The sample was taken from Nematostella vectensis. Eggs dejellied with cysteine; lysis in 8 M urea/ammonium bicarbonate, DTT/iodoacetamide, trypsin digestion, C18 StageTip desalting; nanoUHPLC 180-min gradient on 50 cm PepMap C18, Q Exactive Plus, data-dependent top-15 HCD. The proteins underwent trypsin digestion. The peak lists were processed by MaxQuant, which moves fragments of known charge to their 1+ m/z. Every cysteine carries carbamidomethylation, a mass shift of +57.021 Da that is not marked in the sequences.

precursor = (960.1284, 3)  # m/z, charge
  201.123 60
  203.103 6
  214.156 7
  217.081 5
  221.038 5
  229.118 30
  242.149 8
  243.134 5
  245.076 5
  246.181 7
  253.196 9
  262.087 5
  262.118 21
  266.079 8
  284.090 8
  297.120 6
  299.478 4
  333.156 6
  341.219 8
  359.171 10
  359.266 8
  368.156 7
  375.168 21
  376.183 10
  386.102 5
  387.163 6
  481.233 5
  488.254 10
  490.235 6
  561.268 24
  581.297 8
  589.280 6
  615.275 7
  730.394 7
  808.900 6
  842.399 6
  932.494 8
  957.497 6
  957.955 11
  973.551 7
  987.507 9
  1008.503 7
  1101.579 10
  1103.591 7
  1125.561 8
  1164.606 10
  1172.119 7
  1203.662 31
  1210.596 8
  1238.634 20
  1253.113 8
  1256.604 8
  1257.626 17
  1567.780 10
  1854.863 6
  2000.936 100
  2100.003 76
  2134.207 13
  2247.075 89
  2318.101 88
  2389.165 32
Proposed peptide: DLFNAAFVSCWSELHEELQNELVK
Confidence: 99%
Mods: only the fixed ones
Formula: C129H192N32O41S
Error: -0.3 ppm
Backbone bonds with an ion: 12 of 23
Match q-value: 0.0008
Protein: Serine/threonine-protein kinase TOR (NEMVEDRAFT_v1g162805, A7RU99)
Protein's organism: Nematostella vectensis
Order taken from the database: D1-L2, S9-W11, S12-L14, E16-E21, V23-K24
Marked peaks: 201.123 -> a2 | 214.156 -> int LQ-CO | 217.081 -> int SE | 229.118 -> b2 | 242.149 -> int LQ | 243.134 -> int EL | 246.181 -> y2 | 262.118 -> int FN | 333.156 -> int FNA | 359.266 -> y3 | 376.183 -> b3 | 490.235 -> b4 | 561.268 -> b5 | 615.275 -> b6-NH3 | 1101.579 -> y9 | 1238.634 -> y10 | 1567.780 -> y13 | 2000.936 -> y16 | 2100.003 -> y17 | 2247.075 -> y18 | 2318.101 -> y19 | 2389.165 -> y20